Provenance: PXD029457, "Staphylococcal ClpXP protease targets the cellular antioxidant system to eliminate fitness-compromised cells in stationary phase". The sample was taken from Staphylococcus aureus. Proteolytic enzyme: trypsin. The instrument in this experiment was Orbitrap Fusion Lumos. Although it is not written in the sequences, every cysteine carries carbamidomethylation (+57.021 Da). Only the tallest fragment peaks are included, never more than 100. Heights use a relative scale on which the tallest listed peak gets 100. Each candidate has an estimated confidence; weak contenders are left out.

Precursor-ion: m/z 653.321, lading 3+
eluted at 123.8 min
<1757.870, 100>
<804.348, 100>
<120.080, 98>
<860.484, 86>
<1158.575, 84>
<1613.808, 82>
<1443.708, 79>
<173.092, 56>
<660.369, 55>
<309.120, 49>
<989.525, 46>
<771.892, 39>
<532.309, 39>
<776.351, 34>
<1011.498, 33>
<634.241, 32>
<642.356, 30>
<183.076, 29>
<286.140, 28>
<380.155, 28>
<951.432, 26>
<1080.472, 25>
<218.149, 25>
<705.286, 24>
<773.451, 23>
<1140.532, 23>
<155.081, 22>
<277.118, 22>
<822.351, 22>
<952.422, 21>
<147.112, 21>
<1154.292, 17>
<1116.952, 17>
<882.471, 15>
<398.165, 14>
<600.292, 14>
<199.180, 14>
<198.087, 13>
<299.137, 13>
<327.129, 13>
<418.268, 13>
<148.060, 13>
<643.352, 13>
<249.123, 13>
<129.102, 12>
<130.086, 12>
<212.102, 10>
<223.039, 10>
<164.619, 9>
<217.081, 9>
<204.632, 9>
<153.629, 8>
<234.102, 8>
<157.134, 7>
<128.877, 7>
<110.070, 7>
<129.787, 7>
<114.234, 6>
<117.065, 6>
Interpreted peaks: Imm-F 120.080, y1-H2O 129.102, y1-NH3 130.086, y1 147.112, a2 173.092, b2-H2O 183.076, internal ES 217.081, y2 218.149, internal FE-CO 249.123, internal FE 277.118, b4-H2O 327.129, b5-H2O 398.165, y4 418.268, y5 532.309, b7-H2O 634.241, y6-H2O 642.356, y6 660.369, b8-H2O 705.286, y14^2 771.892, y7 773.451, b9-H2O 804.348, b9 822.351, y8 860.484, y9 989.525, b11-H2O 1080.472, y13 1443.708, y15 1613.808, y17 1757.870
Best match: EAGSAVDAVFESIQNSLAK with a sodium ion in place of a proton (+21.982 Da) (unlocalised)
Estimated confidence: strong, 90%
Organism: Staphylococcus aureus